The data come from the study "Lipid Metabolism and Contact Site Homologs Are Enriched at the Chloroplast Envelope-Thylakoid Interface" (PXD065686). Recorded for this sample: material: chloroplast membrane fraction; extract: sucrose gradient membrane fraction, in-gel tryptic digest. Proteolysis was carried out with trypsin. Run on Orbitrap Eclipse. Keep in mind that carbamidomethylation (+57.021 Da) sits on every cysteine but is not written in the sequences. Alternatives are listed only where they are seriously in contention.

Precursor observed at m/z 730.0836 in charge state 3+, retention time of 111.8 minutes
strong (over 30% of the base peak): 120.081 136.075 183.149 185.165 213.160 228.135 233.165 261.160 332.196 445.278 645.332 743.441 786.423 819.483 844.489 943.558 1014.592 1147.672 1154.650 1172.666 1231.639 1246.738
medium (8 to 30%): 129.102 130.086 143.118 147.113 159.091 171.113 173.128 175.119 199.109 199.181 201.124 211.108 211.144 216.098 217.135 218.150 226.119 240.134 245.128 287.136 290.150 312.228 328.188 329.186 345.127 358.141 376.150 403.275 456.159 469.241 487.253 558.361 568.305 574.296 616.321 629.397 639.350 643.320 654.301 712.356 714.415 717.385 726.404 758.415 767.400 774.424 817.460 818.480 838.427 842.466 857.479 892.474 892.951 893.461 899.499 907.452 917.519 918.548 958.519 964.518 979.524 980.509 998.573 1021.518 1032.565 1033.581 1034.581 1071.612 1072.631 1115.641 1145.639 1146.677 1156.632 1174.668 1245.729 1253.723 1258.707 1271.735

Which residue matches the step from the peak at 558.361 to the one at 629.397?
The interval measures 71.036 and matches alanine (A), residue mass 71.037.

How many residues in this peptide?
Residue count: 23.

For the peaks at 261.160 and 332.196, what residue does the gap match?
The peaks are 71.036 apart, matching alanine (A) with residue mass 71.037.

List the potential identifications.
#1 LFAVGTGASLVGTAVTNALINAK | secure, 99%

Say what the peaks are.
147.11 y1 +K, 218.15 y2 +A, 445.28 y4 +IN, 558.36 y5 +L, 629.40 y6 +A, 743.44 y7 +N, 844.49 y8 +T, 943.56 y9 +V, 1014.59 y10 +A, 1115.64 y11 +T, 1172.67 y12 +G, 1271.74 y13 +V, 261.16 b2 +LF, 332.20 b3 +A, 717.39 b8, 917.52 b10 +SL, 129.10 y1-H2O, 130.09 y1-NH3, 201.12 y2-NH3, 1154.65 y12-H2O, 1253.72 y13-H2O, 842.47 y18-NH3^2, 786.42 b9-H2O, 899.50 b10-H2O, 998.57 b11-H2O, 1156.63 b13-H2O, 233.17 a2, 143.12 int. AV-CO, 171.11 int. AV, 185.17 int. LV-CO, 213.16 int. LV, 216.10 int. TN, 228.14 int. IN, 287.14 int. TNA, 120.08 immonium F

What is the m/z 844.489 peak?
m/z 844.489 is assigned as y8, that is, the last 8 residues (TNALINAK), charge 1+.

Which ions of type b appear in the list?
b2, b3, b8 and b10.

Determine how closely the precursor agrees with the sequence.
Error +1.2 ppm vs. calculated m/z 730.0827.